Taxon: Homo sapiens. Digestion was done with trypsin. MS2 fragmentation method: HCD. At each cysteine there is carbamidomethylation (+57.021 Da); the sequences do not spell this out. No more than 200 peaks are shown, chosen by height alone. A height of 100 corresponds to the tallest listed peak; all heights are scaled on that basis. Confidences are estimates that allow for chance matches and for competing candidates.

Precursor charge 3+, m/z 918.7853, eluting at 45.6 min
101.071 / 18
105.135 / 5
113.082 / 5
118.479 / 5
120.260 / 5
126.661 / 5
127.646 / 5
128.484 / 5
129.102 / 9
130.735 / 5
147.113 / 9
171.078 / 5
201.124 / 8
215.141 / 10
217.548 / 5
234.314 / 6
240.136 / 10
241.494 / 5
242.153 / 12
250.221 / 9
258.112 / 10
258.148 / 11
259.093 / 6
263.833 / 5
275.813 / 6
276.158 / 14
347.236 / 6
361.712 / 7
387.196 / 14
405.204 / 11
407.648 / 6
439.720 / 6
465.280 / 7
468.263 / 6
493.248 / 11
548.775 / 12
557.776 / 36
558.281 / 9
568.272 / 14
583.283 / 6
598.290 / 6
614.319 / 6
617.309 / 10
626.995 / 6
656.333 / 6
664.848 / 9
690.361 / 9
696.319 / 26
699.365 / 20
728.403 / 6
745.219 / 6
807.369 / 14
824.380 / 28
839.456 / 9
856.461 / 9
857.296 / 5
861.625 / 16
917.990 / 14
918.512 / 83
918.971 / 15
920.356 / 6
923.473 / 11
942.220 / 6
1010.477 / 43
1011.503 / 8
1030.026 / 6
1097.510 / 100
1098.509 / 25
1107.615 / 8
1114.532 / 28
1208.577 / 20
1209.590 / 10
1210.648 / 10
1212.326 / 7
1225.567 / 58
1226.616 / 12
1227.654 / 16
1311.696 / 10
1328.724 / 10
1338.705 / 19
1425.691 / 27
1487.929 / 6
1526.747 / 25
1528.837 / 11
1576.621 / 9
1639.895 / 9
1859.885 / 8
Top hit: QKQETLQEEITSLQSSVQQYEEK with an M+1 precursor (0.90)
PTMs: none; Share of listed intensity explained: 57%; Protein: GRIP and coiled-coil domain-containing protein 2 (GCC2, Q8IWJ2); Location: 1195-1217; Species: Homo sapiens
What each peak is: 1097.510 is y(9)+; 1225.567 is y(10)+; 1010.477 is y(8)+; 557.776 is b(9)++; 1114.532 is b(9)+; 824.380 is y(6)+; 1425.691 is y(12)+; 696.319 is y(5)+; 1098.509 is y(9)+ isotope; 1526.747 is y(13)+; 699.365 is b(12)-H2O++; 101.071 is a(1)+; 276.158 is y(2)+; 387.196 is y(3)-H2O+; 568.272 is y(4)+; 807.369 is y(6)-NH3+; 242.153 is internal LQ; 548.775 is b(9)-H2O++; 258.148 is y(2)-H2O+; 405.204 is y(3)+; 493.248 is b(8)++; 215.141 is internal TL; 258.112 is internal QE; 240.136 is b(2)-NH3+; 664.848 is b(11)++; 129.102 is y(1)-H2O+; 856.461 is b(7)+; 558.281 is b(9)++ isotope; 147.113 is y(1)+; 201.124 is internal SL; 614.319 is b(10)++; 598.290 is b(5)-NH3+; 259.093 is internal EE; 656.333 is b(11)-NH3++; 728.403 is b(6)+